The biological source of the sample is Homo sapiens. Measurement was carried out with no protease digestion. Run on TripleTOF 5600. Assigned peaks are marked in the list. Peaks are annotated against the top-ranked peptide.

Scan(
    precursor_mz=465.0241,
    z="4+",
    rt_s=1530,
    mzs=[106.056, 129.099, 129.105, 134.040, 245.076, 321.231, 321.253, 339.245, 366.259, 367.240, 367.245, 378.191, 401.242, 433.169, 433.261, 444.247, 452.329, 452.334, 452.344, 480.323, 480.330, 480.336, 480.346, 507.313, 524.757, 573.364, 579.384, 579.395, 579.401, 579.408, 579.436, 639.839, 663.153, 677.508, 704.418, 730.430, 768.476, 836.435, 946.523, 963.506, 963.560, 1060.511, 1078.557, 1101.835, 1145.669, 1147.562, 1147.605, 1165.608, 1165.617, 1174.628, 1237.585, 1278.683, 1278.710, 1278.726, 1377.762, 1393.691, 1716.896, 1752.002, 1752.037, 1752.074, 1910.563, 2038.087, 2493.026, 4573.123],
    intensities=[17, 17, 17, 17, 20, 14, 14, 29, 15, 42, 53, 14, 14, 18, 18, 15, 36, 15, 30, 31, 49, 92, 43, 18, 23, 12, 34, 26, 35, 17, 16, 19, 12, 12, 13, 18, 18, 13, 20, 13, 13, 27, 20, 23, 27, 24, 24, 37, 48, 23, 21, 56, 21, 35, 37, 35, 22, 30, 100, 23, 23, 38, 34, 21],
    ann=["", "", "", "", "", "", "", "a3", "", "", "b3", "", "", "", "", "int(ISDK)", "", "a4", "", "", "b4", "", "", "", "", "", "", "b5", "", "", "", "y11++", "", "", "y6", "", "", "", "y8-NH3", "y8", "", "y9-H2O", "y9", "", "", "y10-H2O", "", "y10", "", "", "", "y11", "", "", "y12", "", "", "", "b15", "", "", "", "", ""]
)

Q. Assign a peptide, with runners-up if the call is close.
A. RPIIVISDKMLRSLES, very strong, 99%

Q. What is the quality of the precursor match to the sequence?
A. The computed m/z is 465.0211; the error is therefore +6.4 ppm.

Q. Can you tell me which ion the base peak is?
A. Ion: b15. m/z: 1752.037. Corresponds to the first 15 residues (RPIIVISDKMLRSLE), charge 1+.

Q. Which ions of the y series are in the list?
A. y6, y8, y9, y10, y11 and y12.